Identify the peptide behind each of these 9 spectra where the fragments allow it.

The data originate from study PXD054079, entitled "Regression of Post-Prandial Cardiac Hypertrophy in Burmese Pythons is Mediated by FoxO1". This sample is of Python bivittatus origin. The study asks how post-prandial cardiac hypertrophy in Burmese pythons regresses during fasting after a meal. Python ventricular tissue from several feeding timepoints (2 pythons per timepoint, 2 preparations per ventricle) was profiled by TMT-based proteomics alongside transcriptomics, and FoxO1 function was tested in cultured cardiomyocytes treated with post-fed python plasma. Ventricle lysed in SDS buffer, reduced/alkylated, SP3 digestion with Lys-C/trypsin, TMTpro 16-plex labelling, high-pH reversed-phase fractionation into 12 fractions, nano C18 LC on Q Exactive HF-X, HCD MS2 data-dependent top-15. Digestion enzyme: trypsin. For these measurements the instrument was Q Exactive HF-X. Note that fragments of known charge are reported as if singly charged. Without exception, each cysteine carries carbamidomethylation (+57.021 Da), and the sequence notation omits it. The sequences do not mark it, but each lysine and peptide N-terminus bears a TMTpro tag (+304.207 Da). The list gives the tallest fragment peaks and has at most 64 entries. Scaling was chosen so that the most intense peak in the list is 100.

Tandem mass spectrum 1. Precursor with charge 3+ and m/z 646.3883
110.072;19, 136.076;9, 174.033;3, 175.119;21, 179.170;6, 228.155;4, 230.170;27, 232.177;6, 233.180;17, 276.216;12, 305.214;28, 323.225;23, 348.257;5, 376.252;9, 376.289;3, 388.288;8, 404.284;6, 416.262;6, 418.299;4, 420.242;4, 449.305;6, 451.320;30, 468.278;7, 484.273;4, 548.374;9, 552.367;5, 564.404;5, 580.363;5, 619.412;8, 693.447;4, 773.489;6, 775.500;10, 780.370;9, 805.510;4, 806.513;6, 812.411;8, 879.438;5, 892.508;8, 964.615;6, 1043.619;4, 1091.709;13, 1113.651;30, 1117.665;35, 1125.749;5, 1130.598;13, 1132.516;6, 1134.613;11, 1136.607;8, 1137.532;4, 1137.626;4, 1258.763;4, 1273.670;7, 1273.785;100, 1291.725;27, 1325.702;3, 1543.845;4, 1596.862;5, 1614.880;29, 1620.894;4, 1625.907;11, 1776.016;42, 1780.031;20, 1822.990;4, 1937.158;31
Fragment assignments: 136.076: imm Y, 305.214: intact tag, 348.257: a1, 376.252: b1, 451.320: y1, 580.363: y2, 693.447: y3, 812.411: b5, 1125.749: y4, 1937.158: precursor
Top candidate: AASYDKLEK
Confidence: 90%
Next best: nothing close
PTMs: only the fixed ones; Precursor error: -1.1 ppm; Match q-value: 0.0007; Organism: Python bivittatus; Order not fixed by the main ion series: A2-D5

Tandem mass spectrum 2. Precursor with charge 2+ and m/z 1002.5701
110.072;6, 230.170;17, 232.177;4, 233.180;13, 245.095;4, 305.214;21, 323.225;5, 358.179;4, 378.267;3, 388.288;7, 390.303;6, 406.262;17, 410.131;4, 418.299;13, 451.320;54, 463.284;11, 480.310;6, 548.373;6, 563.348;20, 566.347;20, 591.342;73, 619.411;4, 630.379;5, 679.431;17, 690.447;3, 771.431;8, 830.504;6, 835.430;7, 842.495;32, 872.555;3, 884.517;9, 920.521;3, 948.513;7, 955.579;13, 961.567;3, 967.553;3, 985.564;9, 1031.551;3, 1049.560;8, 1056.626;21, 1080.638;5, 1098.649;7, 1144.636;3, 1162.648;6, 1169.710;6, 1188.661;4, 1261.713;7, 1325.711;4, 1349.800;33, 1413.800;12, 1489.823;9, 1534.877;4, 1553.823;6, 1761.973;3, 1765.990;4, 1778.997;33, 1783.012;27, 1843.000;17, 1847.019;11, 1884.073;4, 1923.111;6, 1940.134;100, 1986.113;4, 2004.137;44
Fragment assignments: 245.095: int. PM(ox), 305.214: intact tag, 358.179: int. PM(ox)I, 378.267: a1, 406.262: b1, 451.320: y1, 463.284: b2, 563.348: a3, 566.347: y2, 591.342: b3, 679.431: y3, 771.431: y10^2, 835.430: b5, 842.495: y4, 884.517: b6-CH4SO, 920.521: a6, 948.513: b6, 955.579: y5, 985.564: b7-CH4SO, 1031.551: b7-H2O, 1049.560: b7, 1056.626: y6, 1098.649: b8-CH4SO, 1144.636: b8-H2O, 1162.648: b8, 1169.710: y7, 1261.713: b9-CH4SO, 1325.711: b9, 1349.800: y9-CH4SO, 1413.800: y9, 1489.823: b11-CH4SO, 1534.877: y11-CH4SO, 1553.823: b11, 2004.137: precursor
Top candidate: TGQPM(ox)ITIYLDK
Confidence: 99%
Next best: nothing close
PTMs: oxidation on M5; Precursor error: -0.1 ppm; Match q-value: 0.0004; Organism: Python bivittatus; Order not fixed by the main ion series: P4-M5

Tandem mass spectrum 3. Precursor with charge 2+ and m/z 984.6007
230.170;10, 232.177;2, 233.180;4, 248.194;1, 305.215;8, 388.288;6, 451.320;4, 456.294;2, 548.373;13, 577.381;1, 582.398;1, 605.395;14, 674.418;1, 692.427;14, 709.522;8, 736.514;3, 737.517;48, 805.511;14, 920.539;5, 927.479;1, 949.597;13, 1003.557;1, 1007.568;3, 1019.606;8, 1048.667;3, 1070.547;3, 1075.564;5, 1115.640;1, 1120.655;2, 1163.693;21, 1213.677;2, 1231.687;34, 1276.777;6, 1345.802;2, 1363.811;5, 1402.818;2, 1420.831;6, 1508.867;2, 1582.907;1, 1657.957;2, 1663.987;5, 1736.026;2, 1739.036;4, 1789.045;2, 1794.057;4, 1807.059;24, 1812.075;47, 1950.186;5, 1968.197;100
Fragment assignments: 305.215: intact tag, 451.320: y1, 548.373: y2, 605.395: y3, 674.418: y4-H2O, 692.427: y4, 709.522: a1, 737.517: b1, 805.511: y5, 920.539: y6, 949.597: b3, 1019.606: y7, 1048.667: b4, 1163.693: b5, 1213.677: y9-H2O, 1231.687: y9, 1276.777: b6, 1345.802: b7-H2O, 1363.811: b7, 1402.818: b8-H2O, 1420.831: b8, 1968.197: precursor
Top candidate: KPDVDISGPK
Confidence: 99%
Next best: nothing close
PTMs: only the fixed ones; Precursor error: -0.2 ppm; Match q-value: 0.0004; Organism: Python bivittatus; Order not fixed by the main ion series: P2-D3

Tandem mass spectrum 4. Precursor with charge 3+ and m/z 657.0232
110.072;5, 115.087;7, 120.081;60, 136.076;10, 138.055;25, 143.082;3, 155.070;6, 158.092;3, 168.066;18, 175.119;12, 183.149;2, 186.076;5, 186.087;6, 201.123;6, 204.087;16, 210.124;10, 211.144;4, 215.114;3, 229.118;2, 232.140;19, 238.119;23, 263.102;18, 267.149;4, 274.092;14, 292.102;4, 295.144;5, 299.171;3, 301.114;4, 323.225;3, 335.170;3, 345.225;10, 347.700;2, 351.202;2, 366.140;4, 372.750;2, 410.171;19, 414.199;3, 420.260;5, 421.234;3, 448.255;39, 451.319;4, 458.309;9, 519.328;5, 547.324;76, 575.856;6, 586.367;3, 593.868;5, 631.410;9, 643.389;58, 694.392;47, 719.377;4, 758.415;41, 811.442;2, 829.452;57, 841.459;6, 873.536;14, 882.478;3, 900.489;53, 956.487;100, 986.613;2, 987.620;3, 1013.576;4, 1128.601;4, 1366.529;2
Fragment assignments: 110.072: imm H, 120.081: imm F, 347.700: y3^2, 421.234: y4^2, 451.319: y1, 547.324: b2, 694.392: y3, 841.459: y4, 882.478: b5-H2O, 900.489: b5, 956.487: y5, 1013.576: b6, 1128.601: b7
Top candidate: LEESHLDFDQK
Confidence: 75%
Next best: something unlisted (25%)

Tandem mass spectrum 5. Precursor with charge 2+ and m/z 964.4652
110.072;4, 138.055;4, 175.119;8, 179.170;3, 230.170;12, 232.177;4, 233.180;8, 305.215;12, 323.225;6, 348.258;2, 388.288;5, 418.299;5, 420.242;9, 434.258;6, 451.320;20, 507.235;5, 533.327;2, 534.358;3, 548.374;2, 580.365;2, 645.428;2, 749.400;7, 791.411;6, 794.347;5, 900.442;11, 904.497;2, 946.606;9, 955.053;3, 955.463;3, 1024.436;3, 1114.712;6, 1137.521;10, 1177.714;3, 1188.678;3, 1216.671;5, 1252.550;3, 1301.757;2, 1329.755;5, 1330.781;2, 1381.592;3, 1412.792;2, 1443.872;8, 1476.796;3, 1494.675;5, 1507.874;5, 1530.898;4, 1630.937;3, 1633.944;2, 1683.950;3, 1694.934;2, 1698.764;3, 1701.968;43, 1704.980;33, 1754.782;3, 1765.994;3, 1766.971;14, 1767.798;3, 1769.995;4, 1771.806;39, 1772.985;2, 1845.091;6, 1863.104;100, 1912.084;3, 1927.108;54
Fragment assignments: 175.119: y1, 305.215: intact tag, 434.258: b1, 507.235: y4, 791.411: b4, 794.347: y7, 904.497: b5, 955.463: precursor-H2O^2, 1024.436: y9, 1137.521: y10, 1252.550: y11, 1381.592: y12, 1494.675: y13
Top candidate: ELEDITESAESMNR
Confidence: 90%
Next best: nothing close
PTMs: only the fixed ones; Precursor error: -0.4 ppm; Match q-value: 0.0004; Organism: Python bivittatus; Order not fixed by the main ion series: T6-E7, S8-E10, S11-N13

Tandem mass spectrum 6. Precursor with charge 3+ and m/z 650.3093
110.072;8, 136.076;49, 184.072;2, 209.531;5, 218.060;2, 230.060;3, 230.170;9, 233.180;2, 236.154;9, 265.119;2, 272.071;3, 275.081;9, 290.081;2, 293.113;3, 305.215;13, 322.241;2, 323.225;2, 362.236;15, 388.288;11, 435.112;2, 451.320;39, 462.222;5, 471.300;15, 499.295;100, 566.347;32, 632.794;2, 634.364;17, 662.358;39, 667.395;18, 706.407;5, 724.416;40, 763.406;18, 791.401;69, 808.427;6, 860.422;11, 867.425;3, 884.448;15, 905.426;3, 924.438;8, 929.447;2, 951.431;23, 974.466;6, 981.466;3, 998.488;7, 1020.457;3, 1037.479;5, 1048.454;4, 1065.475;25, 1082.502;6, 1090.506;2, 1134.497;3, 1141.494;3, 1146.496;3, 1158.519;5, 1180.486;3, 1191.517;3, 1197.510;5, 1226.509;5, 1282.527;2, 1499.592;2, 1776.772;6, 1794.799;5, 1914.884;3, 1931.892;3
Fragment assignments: 110.072: imm H, 136.076: imm Y, 218.060: int. CG, 265.119: int. YE-CO, 272.071: int. EC-H2O, 275.081: int. CN, 290.081: int. EC, 293.113: int. YE, 305.215: intact tag, 362.236: b1, 435.112: int. CNC, 451.320: y1, 471.300: a2, 499.295: b2, 566.347: y2, 634.364: a3, 662.358: b3, 667.395: y3, 706.407: y4-H2O, 724.416: y4, 763.406: a4, 791.401: b4, 867.425: y5-NH3, 884.448: y5, 951.431: b5, 981.466: y6-NH3, 998.488: y6, 1037.479: a6, 1048.454: b6-NH3, 1065.475: b6, 1141.494: y7-NH3, 1158.519: y7, 1282.527: b8
Top candidate: GHYECNCGTDK
Confidence: 99%
Next best: nothing close
PTMs: only the fixed ones; Precursor error: -0.2 ppm; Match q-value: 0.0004; Organism: Python bivittatus; Order not fixed by the main ion series: none

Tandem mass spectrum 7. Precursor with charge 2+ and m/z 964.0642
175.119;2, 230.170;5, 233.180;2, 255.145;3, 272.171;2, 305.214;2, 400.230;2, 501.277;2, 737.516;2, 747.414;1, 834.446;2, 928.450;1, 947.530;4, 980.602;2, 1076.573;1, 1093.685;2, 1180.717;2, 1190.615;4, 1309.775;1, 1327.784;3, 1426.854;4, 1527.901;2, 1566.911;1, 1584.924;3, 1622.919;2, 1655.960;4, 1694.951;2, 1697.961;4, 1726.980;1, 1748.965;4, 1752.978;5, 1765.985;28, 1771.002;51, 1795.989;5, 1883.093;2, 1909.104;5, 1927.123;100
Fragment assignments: 175.119: y1, 255.145: y2-NH3, 272.171: y2, 305.214: intact tag, 400.230: y4, 501.277: y5, 737.516: b1, 747.414: y7, 834.446: y8, 947.530: y9, 980.602: b3, 1076.573: y10, 1093.685: b4, 1180.717: b5, 1190.615: y11, 1309.775: b6-H2O, 1327.784: b6, 1426.854: b7, 1527.901: b8, 1566.911: b9-H2O, 1584.924: b9, 1655.960: b10, 1927.123: precursor
Top candidate: KNELSFVTGAPR
Confidence: 99%
Next best: nothing close
PTMs: only the fixed ones; Precursor error: -2.4 ppm; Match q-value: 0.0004; Organism: Python bivittatus; Order not fixed by the main ion series: none

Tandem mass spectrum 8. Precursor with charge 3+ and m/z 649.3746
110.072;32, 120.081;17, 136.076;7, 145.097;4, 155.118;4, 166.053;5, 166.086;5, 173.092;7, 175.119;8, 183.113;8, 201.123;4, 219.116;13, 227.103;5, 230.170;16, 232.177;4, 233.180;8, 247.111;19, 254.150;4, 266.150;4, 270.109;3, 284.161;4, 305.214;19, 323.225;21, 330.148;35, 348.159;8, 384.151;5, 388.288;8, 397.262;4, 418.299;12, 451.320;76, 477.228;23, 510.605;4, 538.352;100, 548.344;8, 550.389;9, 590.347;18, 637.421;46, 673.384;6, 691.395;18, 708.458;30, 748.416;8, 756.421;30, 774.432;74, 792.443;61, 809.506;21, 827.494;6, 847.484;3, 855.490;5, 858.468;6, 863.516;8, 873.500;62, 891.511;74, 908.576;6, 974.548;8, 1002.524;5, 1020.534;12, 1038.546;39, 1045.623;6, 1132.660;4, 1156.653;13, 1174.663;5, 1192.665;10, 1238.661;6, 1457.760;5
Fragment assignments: 145.097: int. TA-CO, 173.092: int. TA, 183.113: int. TV-H2O, 201.123: int. TV, 219.116: int. VM(ox)-CO, 247.111: int. VM(ox), 305.214: intact tag, 330.148: int. TVM(ox)-H2O, 348.159: int. TVM(ox), 418.299: b1, 451.320: y1, 538.352: y2, 590.347: b3, 637.421: y3, 673.384: b4-H2O, 691.395: b4, 708.458: y4, 774.432: b5-H2O, 792.443: b5, 809.506: y5, 863.516: a6, 873.500: b6-H2O, 891.511: b6, 908.576: y6, 974.548: b7-CH4SO, 1020.534: b7-H2O, 1038.546: b7, 1174.663: b9-CH4SO, 1238.661: b9
Top candidate: LGDTTVM(ox)VTAVSK
Confidence: 99%
Next best: nothing close
PTMs: oxidation on M7; Precursor error: -1.6 ppm; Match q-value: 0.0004; Organism: Python bivittatus; Order not fixed by the main ion series: G2-D3

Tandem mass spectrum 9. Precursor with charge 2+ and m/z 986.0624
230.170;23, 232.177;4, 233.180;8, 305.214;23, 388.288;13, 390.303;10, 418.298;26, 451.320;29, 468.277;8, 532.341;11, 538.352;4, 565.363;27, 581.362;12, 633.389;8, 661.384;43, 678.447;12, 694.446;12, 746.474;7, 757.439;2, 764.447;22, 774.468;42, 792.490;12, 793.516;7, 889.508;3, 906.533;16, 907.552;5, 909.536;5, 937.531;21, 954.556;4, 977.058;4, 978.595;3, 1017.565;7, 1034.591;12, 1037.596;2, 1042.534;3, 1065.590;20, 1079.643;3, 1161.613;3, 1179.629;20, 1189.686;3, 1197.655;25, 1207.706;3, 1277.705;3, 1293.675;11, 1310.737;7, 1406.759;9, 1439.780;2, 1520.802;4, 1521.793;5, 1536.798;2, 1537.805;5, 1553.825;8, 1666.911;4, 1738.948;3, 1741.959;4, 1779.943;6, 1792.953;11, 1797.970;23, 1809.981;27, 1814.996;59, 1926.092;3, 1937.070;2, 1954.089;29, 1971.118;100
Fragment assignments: 305.214: intact tag, 390.303: a1, 418.298: b1, 451.320: y1, 532.341: b2, 565.363: y2, 633.389: a3, 661.384: b3, 678.447: y3, 746.474: a4, 757.439: b4-NH3, 774.468: b4, 792.490: y4, 889.508: y5-NH3, 906.533: y5, 909.536: a5, 937.531: b5, 977.058: precursor-H2O^2, 1017.565: y6-NH3, 1034.591: y6, 1037.596: a6, 1065.590: b6, 1161.613: b7-H2O, 1179.629: b7, 1197.655: y7, 1293.675: b8, 1310.737: y8, 1406.759: b9, 1439.780: y9, 1520.802: b10, 1536.798: y10-NH3, 1537.805: y10-NH3 M+1, 1553.825: y10, 1971.118: precursor
Top candidate: LNEIYQNNLNK
Confidence: 99%
Next best: nothing close
PTMs: only the fixed ones; Precursor error: +1.0 ppm; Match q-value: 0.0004; Organism: Python bivittatus; Order not fixed by the main ion series: none